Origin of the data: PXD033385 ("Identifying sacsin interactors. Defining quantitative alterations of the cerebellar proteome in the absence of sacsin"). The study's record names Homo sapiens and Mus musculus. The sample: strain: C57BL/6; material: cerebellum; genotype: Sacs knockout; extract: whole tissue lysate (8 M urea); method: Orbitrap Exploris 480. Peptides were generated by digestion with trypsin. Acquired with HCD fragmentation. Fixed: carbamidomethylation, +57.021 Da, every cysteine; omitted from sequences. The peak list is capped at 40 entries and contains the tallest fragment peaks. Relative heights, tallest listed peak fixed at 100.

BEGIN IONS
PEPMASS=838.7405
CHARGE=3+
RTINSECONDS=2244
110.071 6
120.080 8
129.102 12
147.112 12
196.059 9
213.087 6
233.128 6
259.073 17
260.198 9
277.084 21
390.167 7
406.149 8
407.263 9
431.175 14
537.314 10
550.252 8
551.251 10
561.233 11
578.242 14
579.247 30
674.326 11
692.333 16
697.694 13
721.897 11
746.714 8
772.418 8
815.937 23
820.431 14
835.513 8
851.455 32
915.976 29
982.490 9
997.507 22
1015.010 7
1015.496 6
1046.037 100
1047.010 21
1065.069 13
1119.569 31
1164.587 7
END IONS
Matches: {"EM(+15.99)FPYEASTPTGISASCRRPIK": 0.90}
Modified residues: oxidation on M2
Formula: C108H172N30O35S2
Cleavages seen: 10 of 21
Observed mass: 2513.200 Da
Labelled peaks:
1046.037  y19++
851.455  y16++
1119.569  y20++
915.976  y17++
815.937  y15++
997.507  y18++
277.084  b2
259.073  b2-H2O
697.694  y19+++
129.102  y1-H2O
147.112  y1
721.897  y13++
260.198  y2
120.080  immonium F
772.418  y14++
746.714  y20+++
390.167  internal PYE
213.087  b2-CH4SO